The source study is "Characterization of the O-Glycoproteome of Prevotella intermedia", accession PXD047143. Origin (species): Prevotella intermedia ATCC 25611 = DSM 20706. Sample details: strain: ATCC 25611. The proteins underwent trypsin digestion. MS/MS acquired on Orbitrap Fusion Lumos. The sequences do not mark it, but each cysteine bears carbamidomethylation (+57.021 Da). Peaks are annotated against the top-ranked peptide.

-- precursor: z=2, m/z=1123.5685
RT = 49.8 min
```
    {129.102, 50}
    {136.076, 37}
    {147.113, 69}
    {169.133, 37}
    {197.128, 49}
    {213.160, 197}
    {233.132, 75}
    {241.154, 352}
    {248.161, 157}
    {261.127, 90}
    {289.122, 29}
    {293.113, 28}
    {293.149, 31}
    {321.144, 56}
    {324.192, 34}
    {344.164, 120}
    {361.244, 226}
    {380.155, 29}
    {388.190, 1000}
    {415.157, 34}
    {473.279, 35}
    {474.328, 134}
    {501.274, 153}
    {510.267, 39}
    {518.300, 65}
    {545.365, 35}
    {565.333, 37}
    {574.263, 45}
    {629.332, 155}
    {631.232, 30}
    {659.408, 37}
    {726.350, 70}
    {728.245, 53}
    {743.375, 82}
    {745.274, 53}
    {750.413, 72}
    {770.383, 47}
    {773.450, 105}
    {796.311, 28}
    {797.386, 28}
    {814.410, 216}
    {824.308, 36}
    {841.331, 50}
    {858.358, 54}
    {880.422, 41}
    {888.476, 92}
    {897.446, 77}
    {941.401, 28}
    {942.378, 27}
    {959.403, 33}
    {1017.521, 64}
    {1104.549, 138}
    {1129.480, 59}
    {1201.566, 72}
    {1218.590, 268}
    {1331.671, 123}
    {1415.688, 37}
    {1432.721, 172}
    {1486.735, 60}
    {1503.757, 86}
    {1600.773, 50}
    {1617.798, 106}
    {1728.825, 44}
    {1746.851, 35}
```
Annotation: 147.113 -> y1 +K, 248.161 -> y2 +T, 361.244 -> y3 +L, 474.328 -> y4 +I, 545.365 -> y5 +A, 659.408 -> y6 +N, 773.450 -> y7 +N, 888.476 -> y8 +D, 1017.521 -> y9 +E, 1104.549 -> y10 +S, 1218.590 -> y11 +N, 1331.671 -> y12 +I, 1432.721 -> y13 +T, 1503.757 -> y14 +A, 1617.798 -> y15 +N, 241.154 -> b2 +[Delta:H(2)C(2)]-TL, 388.190 -> b3 +M[Oxidation], 501.274 -> b4 +L, 629.332 -> b5 +Q, 743.375 -> b6 +N, 814.410 -> b7 +A, 129.102 -> y1-H2O, 1201.566 -> y11-NH3, 1415.688 -> y13-NH3, 1486.735 -> y14-NH3, 1600.773 -> y15-NH3, 1728.825 -> y16-NH3, 324.192 -> b3-CH4SO, 565.333 -> b5-CH4SO, 726.350 -> b6-NH3, 750.413 -> b7-CH4SO, 797.386 -> b7-NH3, 897.446 -> b8-H2O, 213.160 -> a2, 473.279 -> a4, 233.132 -> internal LM[Oxidation]-CO, 261.127 -> internal LM[Oxidation], 415.157 -> internal DNNA
Sequences that fit:
* [Delta:H(2)C(2)]-TLM[Oxidation]LQNATINSEDNNAILTK	85%
* something else	15%
Calculated mass: 2245.1260 Da | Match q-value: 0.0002 | Observed mass: 2245.122 Da